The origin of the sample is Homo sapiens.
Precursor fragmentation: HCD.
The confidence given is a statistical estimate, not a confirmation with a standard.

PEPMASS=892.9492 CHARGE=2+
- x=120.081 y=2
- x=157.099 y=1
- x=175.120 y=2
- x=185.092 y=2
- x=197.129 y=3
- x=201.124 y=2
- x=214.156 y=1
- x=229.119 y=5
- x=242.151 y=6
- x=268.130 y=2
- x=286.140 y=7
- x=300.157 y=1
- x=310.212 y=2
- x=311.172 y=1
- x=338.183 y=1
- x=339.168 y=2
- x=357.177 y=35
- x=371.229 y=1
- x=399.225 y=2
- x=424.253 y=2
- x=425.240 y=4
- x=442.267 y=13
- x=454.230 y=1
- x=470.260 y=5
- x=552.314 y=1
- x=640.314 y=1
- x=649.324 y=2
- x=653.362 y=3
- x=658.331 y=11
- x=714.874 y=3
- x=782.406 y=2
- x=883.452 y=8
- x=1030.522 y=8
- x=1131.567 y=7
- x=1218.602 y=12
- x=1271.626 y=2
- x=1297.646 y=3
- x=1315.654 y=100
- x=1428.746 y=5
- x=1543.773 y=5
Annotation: 175.12 is y1 +R, 338.18 is y2 +Y, 552.31 is y4 +TL, 653.36 is y5 +T, 782.41 is y6 +E, 883.45 is y7 +T, 1030.52 is y8 +F, 1131.57 is y9 +T, 1218.60 is y10 +S, 1315.65 is y11 +P, 658.33 is y11^2, 1428.75 is y12 +L, 714.87 is y12^2, 1543.77 is y13 +D, 242.15 is b3 +AGL, 357.18 is b4 +D, 470.26 is b5 +L, 1297.65 is y11-H2O, 649.32 is y11-H2O^2, 339.17 is b4-H2O, 214.16 is a3, 442.27 is a5, 157.10 is internal-PS-CO, 185.09 is internal-PS, 201.12 is internal-LD-CO, 229.12 is internal-LD, 286.14 is internal-GLD, 399.23 is internal-GLDL, 120.08 is imm F
Peptide call: AGLDLPSTFTETTLYR (high, 90%)
PTMs: none | Formula: C80H125N19O27 | Theoretical neutral mass: 1783.8992 Da | Precursor error: -8.6 ppm | Bonds covered: 12 of 15 | Source protein: Thyroglobulin (TG, P01266) | Protein positions: 263-278